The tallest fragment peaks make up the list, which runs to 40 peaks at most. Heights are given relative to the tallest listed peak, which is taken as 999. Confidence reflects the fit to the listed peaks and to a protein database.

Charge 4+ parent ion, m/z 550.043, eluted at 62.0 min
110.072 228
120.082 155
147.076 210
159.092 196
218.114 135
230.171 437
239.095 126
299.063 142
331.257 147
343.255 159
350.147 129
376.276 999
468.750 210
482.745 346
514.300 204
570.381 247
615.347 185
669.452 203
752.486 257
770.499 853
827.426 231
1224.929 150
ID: [TMT6plex]-FHTPDHWFPADLQK[TMT6plex] (good)
Mods: a TMT 6/10/11-plex tag on the N-terminus and a TMT 6/10/11-plex tag on K14
Monoisotopic mass: 2196.1522 Da
Intensity explained: 52%
Bond coverage: 5 of 13
Protein match: glutathione transferase (gstt1b, Q6PH41)
Location: 78-91
Observed mass: 2196.143 Da
Residues the ladder does not order: F1-H2, P4-D5, W7-Q13
Assignments:
  110.072 imm. H
  120.082 imm. F
  159.092 imm. W
  230.171 cleaved tag
  350.147 int. PDH
  376.276 y1
  482.745 b6^2+
  514.300 b2
  615.347 b3
  827.426 b5

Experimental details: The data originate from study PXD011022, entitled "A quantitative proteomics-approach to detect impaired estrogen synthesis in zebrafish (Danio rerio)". The specimen is from Danio rerio. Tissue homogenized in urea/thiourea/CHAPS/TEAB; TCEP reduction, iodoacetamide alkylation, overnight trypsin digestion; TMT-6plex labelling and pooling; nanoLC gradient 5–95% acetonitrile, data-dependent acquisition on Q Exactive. Recorded for this sample: material: liver; time: 21 days exposure. Enzyme used for proteolysis: trypsin. The mass spectrometer used for acquisition was Q Exactive.